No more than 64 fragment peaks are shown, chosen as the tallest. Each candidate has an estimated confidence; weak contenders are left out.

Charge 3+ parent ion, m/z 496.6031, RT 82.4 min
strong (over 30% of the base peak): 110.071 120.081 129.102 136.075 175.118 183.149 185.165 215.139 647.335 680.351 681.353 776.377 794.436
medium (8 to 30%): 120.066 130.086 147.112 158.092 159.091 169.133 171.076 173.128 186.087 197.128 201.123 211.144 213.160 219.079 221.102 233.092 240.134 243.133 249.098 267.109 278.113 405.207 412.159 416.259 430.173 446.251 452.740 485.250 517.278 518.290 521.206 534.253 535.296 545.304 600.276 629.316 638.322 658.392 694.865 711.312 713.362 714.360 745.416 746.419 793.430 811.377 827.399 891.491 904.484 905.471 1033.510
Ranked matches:
  VLELEKELETER	very strong, 99%
Modifications: none
Elemental formula: C64H110N16O24
Calculated mass: 1486.7879 Da
Error: -0.3 ppm
Backbone bonds with an ion: 9 of 11
Order taken from the database: E3-L4, T10-E11
Peak identities:
158.092 y1-NH3
175.118 y1
185.165 a2
213.160 b2
405.207 y3
452.740 y7^2
534.253 y4
629.316 y5-H2O
638.322 y10^2
647.335 y5
694.865 y11^2
776.377 y6
904.484 y7
1033.510 y8

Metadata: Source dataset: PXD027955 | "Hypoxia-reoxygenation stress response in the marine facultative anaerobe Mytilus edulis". Taxon: Mytilus edulis. Peptides were produced with trypsin as the protease. These spectra were measured on Q Exactive.